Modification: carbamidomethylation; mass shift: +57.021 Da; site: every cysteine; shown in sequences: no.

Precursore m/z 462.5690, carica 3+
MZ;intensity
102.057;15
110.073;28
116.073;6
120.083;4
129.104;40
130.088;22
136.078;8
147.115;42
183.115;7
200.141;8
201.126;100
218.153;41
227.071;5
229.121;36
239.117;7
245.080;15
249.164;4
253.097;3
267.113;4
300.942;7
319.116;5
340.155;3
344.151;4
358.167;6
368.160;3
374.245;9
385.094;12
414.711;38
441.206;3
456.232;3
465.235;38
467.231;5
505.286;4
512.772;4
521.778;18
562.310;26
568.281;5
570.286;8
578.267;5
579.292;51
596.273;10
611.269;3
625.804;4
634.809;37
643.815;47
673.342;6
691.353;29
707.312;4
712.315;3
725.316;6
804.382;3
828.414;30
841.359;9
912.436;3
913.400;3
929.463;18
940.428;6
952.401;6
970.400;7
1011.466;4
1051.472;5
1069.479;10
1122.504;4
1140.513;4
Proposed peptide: VEDLTHEGMGVAK, very high, 99%
PTMs: none; Calculated monoisotopic mass: 1384.6657 Da; Error: +14.1 ppm
Ions assigned: y1 (147.115), y2 (218.153), y4 (374.245), y5 (505.286), y6 (562.310), y7 (691.353), y8 (828.414), y8²⁺ (414.711), y9 (929.463), y9²⁺ (465.235), y10²⁺ (521.778), y11²⁺ (579.292), y12²⁺ (643.815), b2 (229.121), b3 (344.151), b8²⁺ (441.206), b10 (1069.479), y1-H2O (129.104), y1-NH3 (130.088), y2-H2O (200.141), y7-H2O (673.342), y9-NH3 (912.436), y9-H2O²⁺ (456.232), y10-H2O²⁺ (512.772), y11-H2O²⁺ (570.286), y12-H2O²⁺ (634.809), b10-H2O (1051.472), a2 (201.126), int ED-H2O (227.071), int TH (239.117), int ED (245.080), int HE (267.113), int EDL-H2O (340.155), int EDL (358.167), int THE (368.160), int DLTH (467.231), Imm-E (102.057), Imm-H (110.073)

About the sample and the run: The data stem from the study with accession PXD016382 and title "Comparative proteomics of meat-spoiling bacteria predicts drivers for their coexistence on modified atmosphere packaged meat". Experimental condition: material: bacterial cells; medium: meat simulation medium; time: exponential growth phase. Protein cleavage by trypsin. The spectra come from Q Exactive HF-X, and fragmentation was by HCD.